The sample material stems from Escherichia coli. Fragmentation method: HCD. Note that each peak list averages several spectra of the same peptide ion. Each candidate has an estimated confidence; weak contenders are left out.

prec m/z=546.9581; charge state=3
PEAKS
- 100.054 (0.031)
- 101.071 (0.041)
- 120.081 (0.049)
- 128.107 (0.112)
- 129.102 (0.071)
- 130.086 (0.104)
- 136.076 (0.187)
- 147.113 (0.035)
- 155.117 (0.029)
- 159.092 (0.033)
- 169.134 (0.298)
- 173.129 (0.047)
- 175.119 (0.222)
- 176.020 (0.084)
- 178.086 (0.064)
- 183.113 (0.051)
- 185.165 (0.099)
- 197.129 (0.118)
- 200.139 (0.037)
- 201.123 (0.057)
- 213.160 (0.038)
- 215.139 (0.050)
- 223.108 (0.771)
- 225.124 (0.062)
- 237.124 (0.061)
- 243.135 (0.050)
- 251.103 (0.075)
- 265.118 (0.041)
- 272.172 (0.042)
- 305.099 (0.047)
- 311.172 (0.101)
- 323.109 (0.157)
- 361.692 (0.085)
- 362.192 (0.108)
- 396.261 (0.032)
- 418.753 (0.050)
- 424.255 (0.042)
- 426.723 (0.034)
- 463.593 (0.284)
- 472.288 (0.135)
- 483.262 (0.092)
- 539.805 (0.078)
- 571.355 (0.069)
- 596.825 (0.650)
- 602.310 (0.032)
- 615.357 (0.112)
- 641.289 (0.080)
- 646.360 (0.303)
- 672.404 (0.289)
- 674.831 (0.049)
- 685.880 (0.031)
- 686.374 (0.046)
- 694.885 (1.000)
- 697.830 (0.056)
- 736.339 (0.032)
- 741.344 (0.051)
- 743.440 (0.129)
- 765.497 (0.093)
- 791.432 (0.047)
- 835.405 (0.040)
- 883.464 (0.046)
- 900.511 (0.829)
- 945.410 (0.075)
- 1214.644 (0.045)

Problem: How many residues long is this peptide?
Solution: It has 14 residues.

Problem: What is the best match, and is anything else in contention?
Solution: SYPVNIIVGSRYDR [99%]

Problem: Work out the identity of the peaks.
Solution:
| m/z | ion |
|---|---|
| 175.12 | y1 |
| 426.72 | y7++ |
| 483.26 | y8++ |
| 539.81 | y9++ |
| 596.83 | y10++ |
| 646.36 | y11++ |
| 694.89 | y12++ |
| 463.59 | y12+++ |
| 251.10 | b2 |
| 736.34 | y6-NH3 |
| 835.41 | y7-NH3 |
| 685.88 | y12-H2O++ |
| 686.37 | y12-NH3++ |
| 223.11 | a2 |
| 169.13 | internal-PV-CO |
| 185.17 | internal-IV-CO |
| 197.13 | internal-PV |
| 213.16 | internal-IV |
| 311.17 | internal-PVN |
| 424.26 | internal-PVNI |
| 136.08 | Y immonium |